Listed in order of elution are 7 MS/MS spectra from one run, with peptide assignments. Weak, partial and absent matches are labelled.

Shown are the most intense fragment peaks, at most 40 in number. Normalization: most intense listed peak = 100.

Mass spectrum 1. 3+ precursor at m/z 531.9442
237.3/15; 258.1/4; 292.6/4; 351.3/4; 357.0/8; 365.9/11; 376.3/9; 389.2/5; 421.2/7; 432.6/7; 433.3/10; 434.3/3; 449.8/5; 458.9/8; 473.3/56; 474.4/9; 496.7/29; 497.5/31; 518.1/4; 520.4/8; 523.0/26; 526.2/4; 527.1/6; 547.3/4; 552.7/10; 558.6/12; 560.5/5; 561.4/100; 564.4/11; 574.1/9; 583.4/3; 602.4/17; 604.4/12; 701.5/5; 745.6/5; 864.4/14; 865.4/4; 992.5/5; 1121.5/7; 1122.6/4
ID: [+229.1629]-DGSDPYQEPK[+229.1629], almost certain
Interpreted peaks:
237.3/15 <y2^2>; 258.1/4 <unknown>; 292.6/4 <unknown>; 351.3/4 <b5^2>; 357.0/8 <unknown>; 365.9/11 <y4^2>; 376.3/9 <y1>; 389.2/5 <unknown>; 421.2/7 <unknown>; 432.6/7 <b6^2>; 433.3/10 <unknown>; 434.3/3 <unknown>; 449.8/5 <unknown>; 458.9/8 <unknown>; 473.3/56 <y2>; 474.4/9 <y2 isotope>; 496.7/29 <b7^2>; 497.5/31 <unknown>; 518.1/4 <unknown>; 520.4/8 <unknown>; 523.0/26 <unknown>; 526.2/4 <unknown>; 527.1/6 <unknown>; 547.3/4 <unknown>; 552.7/10 <unknown>; 558.6/12 <unknown>; 560.5/5 <unknown>; 561.4/100 <b8^2>; 564.4/11 <unknown>; 574.1/9 <unknown>; 583.4/3 <unknown>; 602.4/17 <y3>; 604.4/12 <b4>; 701.5/5 <b5>; 745.6/5 <unknown>; 864.4/14 <b6>; 865.4/4 <b6 isotope>; 992.5/5 <b7>; 1121.5/7 <b8>; 1122.6/4 <b8 isotope>

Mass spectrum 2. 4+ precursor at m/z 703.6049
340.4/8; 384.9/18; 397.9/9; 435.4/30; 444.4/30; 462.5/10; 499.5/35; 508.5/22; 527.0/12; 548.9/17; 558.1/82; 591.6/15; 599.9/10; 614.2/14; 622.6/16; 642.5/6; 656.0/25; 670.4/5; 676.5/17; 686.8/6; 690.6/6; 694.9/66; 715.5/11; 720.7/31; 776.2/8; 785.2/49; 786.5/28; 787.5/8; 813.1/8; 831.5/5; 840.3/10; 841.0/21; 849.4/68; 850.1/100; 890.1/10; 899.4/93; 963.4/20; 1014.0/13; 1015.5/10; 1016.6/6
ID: [+229.1629]-AAELTATQVEEEEEEEDFRK[+229.1629], almost certain
Interpreted peaks:
340.4/8 <y3^2>; 384.9/18 <unknown>; 397.9/9 <y4^2>; 435.4/30 <unknown>; 444.4/30 <b7^2>; 462.5/10 <y5^2>; 499.5/35 <unknown>; 508.5/22 <b8^2>; 527.0/12 <y6^2>; 548.9/17 <unknown>; 558.1/82 <b9^2>; 591.6/15 <y7^2>; 599.9/10 <y12^3>; 614.2/14 <b4>; 622.6/16 <b10^2>; 642.5/6 <y13^3>; 656.0/25 <y8^2>; 670.4/5 <unknown>; 676.5/17 <unknown>; 686.8/6 <b11^2>; 690.6/6 <unknown>; 694.9/66 <unknown>; 715.5/11 <b5>; 720.7/31 <y9^2>; 776.2/8 <unknown>; 785.2/49 <y10^2>; 786.5/28 <b6>; 787.5/8 <b6 isotope>; 813.1/8 <unknown>; 831.5/5 <unknown>; 840.3/10 <unknown>; 841.0/21 <unknown>; 849.4/68 <y11^2>; 850.1/100 <unknown>; 890.1/10 <y12-18^2>; 899.4/93 <unknown>; 963.4/20 <y13^2>; 1014.0/13 <unknown>; 1015.5/10 <b8>; 1016.6/6 <b8 isotope>

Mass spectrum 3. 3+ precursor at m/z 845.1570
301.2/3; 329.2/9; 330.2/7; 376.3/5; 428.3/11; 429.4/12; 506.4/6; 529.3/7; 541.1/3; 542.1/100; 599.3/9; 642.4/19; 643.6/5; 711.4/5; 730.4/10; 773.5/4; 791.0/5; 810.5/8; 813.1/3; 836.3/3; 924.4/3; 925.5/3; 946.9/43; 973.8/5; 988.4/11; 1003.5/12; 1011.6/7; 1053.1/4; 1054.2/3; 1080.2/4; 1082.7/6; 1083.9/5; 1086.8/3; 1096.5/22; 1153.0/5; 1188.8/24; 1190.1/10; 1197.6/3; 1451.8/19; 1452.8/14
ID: [+229.1629]-ISVLPAYLSYDAPWPVRK[+229.1629], almost certain
Interpreted peaks:
301.2/3 <unknown>; 329.2/9 <unknown>; 330.2/7 <unknown>; 376.3/5 <y1>; 428.3/11 <unknown>; 429.4/12 <unknown>; 506.4/6 <y6^2>; 529.3/7 <b3>; 541.1/3 <unknown>; 542.1/100 <y7^2>; 599.3/9 <y8^2 or y13^3>; 642.4/19 <b4>; 643.6/5 <b4 isotope>; 711.4/5 <unknown>; 730.4/10 <unknown>; 773.5/4 <unknown>; 791.0/5 <unknown>; 810.5/8 <b6>; 813.1/3 <unknown>; 836.3/3 <unknown>; 924.4/3 <unknown>; 925.5/3 <unknown>; 946.9/43 <y14^2>; 973.8/5 <unknown>; 988.4/11 <unknown>; 1003.5/12 <y15^2>; 1011.6/7 <y6>; 1053.1/4 <unknown>; 1054.2/3 <unknown>; 1080.2/4 <unknown>; 1082.7/6 <y7>; 1083.9/5 <y7 isotope>; 1086.8/3 <b8>; 1096.5/22 <y17^2>; 1153.0/5 <unknown>; 1188.8/24 <unknown>; 1190.1/10 <unknown>; 1197.6/3 <y8>; 1451.8/19 <b11>; 1452.8/14 <b11 isotope>

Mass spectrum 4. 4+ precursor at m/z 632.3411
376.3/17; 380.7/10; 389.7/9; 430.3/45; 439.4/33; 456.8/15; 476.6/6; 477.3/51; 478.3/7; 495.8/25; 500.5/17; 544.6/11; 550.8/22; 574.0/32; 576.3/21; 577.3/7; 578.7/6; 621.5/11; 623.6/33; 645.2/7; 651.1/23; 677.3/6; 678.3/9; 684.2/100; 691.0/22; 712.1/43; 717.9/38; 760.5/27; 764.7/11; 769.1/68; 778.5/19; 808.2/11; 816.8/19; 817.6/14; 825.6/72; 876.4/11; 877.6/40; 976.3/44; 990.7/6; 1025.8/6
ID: [+229.1629]-SDMNTVLNYIFSHAQVTK[+229.1629], almost certain
Interpreted peaks:
376.3/17 <y1>; 380.7/10 <unknown>; 389.7/9 <b5^2>; 430.3/45 <unknown>; 439.4/33 <unknown>; 456.8/15 <y6^2>; 476.6/6 <unknown>; 477.3/51 <y2>; 478.3/7 <y2 isotope>; 495.8/25 <b7^2>; 500.5/17 <y7^2>; 544.6/11 <unknown>; 550.8/22 <y12^3>; 574.0/32 <y8^2>; 576.3/21 <y3>; 577.3/7 <y3 isotope>; 578.7/6 <unknown>; 621.5/11 <y9-18^2>; 623.6/33 <unknown>; 645.2/7 <unknown>; 651.1/23 <unknown>; 677.3/6 <b4>; 678.3/9 <unknown>; 684.2/100 <unknown>; 691.0/22 <b10^2>; 712.1/43 <y10^2>; 717.9/38 <unknown>; 760.5/27 <unknown>; 764.7/11 <b11^2>; 769.1/68 <y11^2>; 778.5/19 <b5>; 808.2/11 <b12^2>; 816.8/19 <unknown>; 817.6/14 <unknown>; 825.6/72 <y12^2>; 876.4/11 <b13^2>; 877.6/40 <b6>; 976.3/44 <b15^2>; 990.7/6 <b7>; 1025.8/6 <b16^2>

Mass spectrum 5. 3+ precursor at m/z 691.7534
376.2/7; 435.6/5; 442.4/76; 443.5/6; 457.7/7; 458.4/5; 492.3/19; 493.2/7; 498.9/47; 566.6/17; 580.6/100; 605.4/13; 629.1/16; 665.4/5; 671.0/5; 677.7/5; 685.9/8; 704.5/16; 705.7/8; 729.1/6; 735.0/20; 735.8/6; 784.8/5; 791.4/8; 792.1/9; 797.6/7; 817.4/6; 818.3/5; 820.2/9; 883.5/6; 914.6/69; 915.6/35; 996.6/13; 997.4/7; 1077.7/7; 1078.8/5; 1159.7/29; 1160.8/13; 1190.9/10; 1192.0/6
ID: [+229.1629]-RVVPSDLYPLVLGFLR, almost certain
Interpreted peaks:
376.2/7 <unknown>; 435.6/5 <unknown>; 442.4/76 <b6^2>; 443.5/6 <unknown>; 457.7/7 <unknown>; 458.4/5 <unknown>; 492.3/19 <y4>; 493.2/7 <y4 isotope>; 498.9/47 <b7^2>; 566.6/17 <b3-18>; 580.6/100 <b8^2>; 605.4/13 <y5>; 629.1/16 <b9^2>; 665.4/5 <unknown>; 671.0/5 <unknown>; 677.7/5 <unknown>; 685.9/8 <unknown>; 704.5/16 <y6>; 705.7/8 <y6 isotope>; 729.1/6 <unknown>; 735.0/20 <b11^2>; 735.8/6 <unknown>; 784.8/5 <unknown>; 791.4/8 <b12^2>; 792.1/9 <unknown>; 797.6/7 <unknown>; 817.4/6 <unknown>; 818.3/5 <unknown>; 820.2/9 <b13^2>; 883.5/6 <b6>; 914.6/69 <y8>; 915.6/35 <y8 isotope>; 996.6/13 <b7>; 997.4/7 <b7 isotope>; 1077.7/7 <y9>; 1078.8/5 <y9 isotope>; 1159.7/29 <b8>; 1160.8/13 <b8 isotope>; 1190.9/10 <y10>; 1192.0/6 <y10 isotope>

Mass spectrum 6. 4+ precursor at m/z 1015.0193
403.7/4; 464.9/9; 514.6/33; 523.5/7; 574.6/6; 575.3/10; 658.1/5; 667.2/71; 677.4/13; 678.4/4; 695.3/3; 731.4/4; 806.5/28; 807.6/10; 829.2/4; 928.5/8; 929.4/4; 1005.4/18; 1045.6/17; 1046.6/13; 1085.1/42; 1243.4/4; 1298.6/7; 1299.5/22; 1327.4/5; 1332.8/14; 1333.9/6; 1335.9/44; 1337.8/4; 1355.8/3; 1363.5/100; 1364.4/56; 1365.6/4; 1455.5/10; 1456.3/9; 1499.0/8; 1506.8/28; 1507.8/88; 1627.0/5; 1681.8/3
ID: [+229.1629]-IGYNPATVPFVPISGWHGDNMLEPSPNMPWFK[+229.1629], about even
Interpreted peaks:
403.7/4 <y4^2>; 464.9/9 <unknown>; 514.6/33 <unknown>; 523.5/7 <unknown>; 574.6/6 <unknown>; 575.3/10 <y7^2>; 658.1/5 <unknown>; 667.2/71 <y9^2>; 677.4/13 <b4>; 678.4/4 <b4 isotope>; 695.3/3 <unknown>; 731.4/4 <y10^2>; 806.5/28 <y4>; 807.6/10 <y4 isotope>; 829.2/4 <unknown>; 928.5/8 <b7-18>; 929.4/4 <unknown>; 1005.4/18 <unknown>; 1045.6/17 <b8>; 1046.6/13 <b8 isotope>; 1085.1/42 <unknown>; 1243.4/4 <unknown>; 1298.6/7 <b22^2>; 1299.5/22 <unknown>; 1327.4/5 <unknown>; 1332.8/14 <y9>; 1333.9/6 <y9 isotope>; 1335.9/44 <unknown>; 1337.8/4 <unknown>; 1355.8/3 <unknown>; 1363.5/100 <b23^2>; 1364.4/56 <unknown>; 1365.6/4 <unknown>; 1455.5/10 <b25^2>; 1456.3/9 <unknown>; 1499.0/8 <unknown>; 1506.8/28 <y24^2>; 1507.8/88 <unknown>; 1627.0/5 <unknown>; 1681.8/3 <y28-18^2>

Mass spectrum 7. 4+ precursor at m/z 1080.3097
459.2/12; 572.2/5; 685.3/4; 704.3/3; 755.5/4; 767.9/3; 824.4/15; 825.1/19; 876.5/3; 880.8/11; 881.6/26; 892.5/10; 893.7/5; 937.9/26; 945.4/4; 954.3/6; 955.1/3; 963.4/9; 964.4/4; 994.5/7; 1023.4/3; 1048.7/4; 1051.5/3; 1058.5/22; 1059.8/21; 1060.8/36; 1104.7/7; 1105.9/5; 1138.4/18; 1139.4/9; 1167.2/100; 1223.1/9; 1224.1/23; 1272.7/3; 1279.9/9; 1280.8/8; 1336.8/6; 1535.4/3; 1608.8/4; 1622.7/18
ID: [+229.1629]-QAFQGDSIPVFDLLILGVGPDGHTC[+57.0215]SLFPDHPLLQER, highly likely
Interpreted peaks:
459.2/12 <unknown>; 572.2/5 <unknown>; 685.3/4 <unknown>; 704.3/3 <b4>; 755.5/4 <y6>; 767.9/3 <unknown>; 824.4/15 <unknown>; 825.1/19 <unknown>; 876.5/3 <b6>; 880.8/11 <unknown>; 881.6/26 <unknown>; 892.5/10 <y7>; 893.7/5 <y7 isotope>; 937.9/26 <unknown>; 945.4/4 <b7-18>; 954.3/6 <y16^2>; 955.1/3 <unknown>; 963.4/9 <b7>; 964.4/4 <b7 isotope>; 994.5/7 <unknown>; 1023.4/3 <unknown>; 1048.7/4 <a8>; 1051.5/3 <unknown>; 1058.5/22 <b8-18>; 1059.8/21 <unknown>; 1060.8/36 <unknown>; 1104.7/7 <y9>; 1105.9/5 <unknown>; 1138.4/18 <y20^2>; 1139.4/9 <unknown>; 1167.2/100 <unknown>; 1223.1/9 <y22^2>; 1224.1/23 <unknown>; 1272.7/3 <b10>; 1279.9/9 <y23^2>; 1280.8/8 <unknown>; 1336.8/6 <unknown>; 1535.4/3 <unknown>; 1608.8/4 <unknown>; 1622.7/18 <unknown>

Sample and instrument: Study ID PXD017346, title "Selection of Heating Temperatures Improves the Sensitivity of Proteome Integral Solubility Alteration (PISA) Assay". Organism: Homo sapiens. Experimental condition: material: cell line lysate. The peptides result from digestion with trypsin. The fragmentation method was CID, and the measurements were made on Orbitrap Fusion. Fragment m/z values are accurate only to about 0.5.